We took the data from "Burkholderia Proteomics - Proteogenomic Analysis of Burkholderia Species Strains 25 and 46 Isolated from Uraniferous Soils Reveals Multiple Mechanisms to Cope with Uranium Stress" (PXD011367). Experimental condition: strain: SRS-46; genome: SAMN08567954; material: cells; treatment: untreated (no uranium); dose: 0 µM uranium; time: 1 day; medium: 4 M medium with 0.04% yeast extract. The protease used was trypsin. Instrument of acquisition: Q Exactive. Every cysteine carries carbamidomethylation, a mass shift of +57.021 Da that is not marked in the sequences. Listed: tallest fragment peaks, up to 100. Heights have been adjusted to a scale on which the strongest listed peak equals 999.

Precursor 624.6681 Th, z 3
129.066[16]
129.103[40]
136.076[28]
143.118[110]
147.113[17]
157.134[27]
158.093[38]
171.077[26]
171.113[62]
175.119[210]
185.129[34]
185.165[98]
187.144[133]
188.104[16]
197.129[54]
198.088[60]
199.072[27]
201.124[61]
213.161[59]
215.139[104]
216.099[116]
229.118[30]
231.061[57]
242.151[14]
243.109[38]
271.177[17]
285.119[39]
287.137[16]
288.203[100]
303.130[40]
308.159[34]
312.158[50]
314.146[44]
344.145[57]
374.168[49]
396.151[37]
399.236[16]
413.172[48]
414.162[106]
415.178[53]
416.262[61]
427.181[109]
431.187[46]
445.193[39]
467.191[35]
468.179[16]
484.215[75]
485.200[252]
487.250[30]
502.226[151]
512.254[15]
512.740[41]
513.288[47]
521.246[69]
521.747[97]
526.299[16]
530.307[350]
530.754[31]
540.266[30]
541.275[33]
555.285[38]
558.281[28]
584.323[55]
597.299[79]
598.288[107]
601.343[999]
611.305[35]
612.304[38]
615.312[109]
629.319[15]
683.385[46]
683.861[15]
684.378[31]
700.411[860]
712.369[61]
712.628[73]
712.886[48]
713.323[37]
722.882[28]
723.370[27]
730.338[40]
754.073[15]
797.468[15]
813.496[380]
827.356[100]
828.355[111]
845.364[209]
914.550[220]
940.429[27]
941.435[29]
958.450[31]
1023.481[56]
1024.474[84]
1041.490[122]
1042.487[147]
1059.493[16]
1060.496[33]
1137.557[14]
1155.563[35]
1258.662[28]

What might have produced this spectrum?
QSSQAIDDLTLVANQLR, probability 99%

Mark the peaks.
143.118: int. VA-28; 157.134: int. AI-28; 158.093: y1-17; 171.113: int. VA; 175.119: y1; 185.129: int. AI; 185.165: int. LV-28; 187.144: int. LT-28; 188.104: a2; 197.129: int. LT-18; 198.088: b2-18; 199.072: b2-17; 201.124: int. ID-28; 213.161: int. LV; 215.139: int. LT; 216.099: b2; 229.118: int. ID; 231.061: int. DD; 242.151: int. QL; 243.109: int. NQ; 271.177: y2-17; 285.119: b3-18; 287.137: int. SQA; 288.203: y2; 303.130: b3; 314.146: int. ANQ; 344.145: int. IDD; 374.168: int. SSQA; 399.236: y3-17; 414.162: b4-17; 416.262: y3; 431.187: b4; 445.193: int. DDLT; 484.215: b5-18; 485.200: b5-17; 502.226: b5; 530.307: y4; 597.299: b6-18; 598.288: b6-17; 601.343: y5; 615.312: b6; 683.385: y6-17; 700.411: y6; 712.886: y13-17^2; 730.338: b7; 813.496: y7; 827.356: b8-18; 845.364: b8; 914.550: y8; 958.450: b9; 1041.490: b10-18; 1042.487: b10-18 iso1; 1059.493: b10; 1155.563: b11-17

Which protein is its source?
Methyl-accepting chemotaxis (MCP) signaling domain protein (DM43_1438, A0AA88YWK3, Burkholderia cepacia), residues 532 to 548 (shared; other genes: 33).